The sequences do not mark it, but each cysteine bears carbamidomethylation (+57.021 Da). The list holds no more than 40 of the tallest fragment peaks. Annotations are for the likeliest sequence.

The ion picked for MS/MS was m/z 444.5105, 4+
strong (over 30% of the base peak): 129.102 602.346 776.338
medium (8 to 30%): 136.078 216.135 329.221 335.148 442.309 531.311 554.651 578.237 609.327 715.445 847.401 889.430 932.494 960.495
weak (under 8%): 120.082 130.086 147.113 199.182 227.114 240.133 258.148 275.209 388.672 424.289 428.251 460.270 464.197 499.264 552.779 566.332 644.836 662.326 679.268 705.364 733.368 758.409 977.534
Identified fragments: {"147.113": "y(1)", "275.209": "y(2)", "776.338": "b(7)", "889.430": "b(8)", "609.327": "b(11)++", "129.102": "y(1)-H2O", "130.086": "y(1)-NH3", "329.221": "internal LKS", "120.082": "imm F"}
Interpretation: (+42.01)-MGNIFGNLLKSLIGKK [moderate, 65%]; LSRPASYANIKEAVKK [very low, 15%]; other [very low, 20%]
Different peptides fit this precursor.

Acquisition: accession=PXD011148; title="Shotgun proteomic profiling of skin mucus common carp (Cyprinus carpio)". Source species: Cyprinus carpio. The study examines how common carp skin mucus proteins change after exposure to the ciliate parasite Ichthyophthirius multifiliis. Fish were exposed by cohabitation with naturally infected gourami, and their skin mucus was sampled at 1 and 9 days post-exposure, alongside non-exposed controls (3 fish per group). Sample details: material: skin mucus; treatment: Ichthyophthirius multifiliis exposure by cohabitation; time: 9 days post-exposure; group: exposed 9 days. Peptides were generated by digestion with trypsin. MS used: TripleTOF 5600.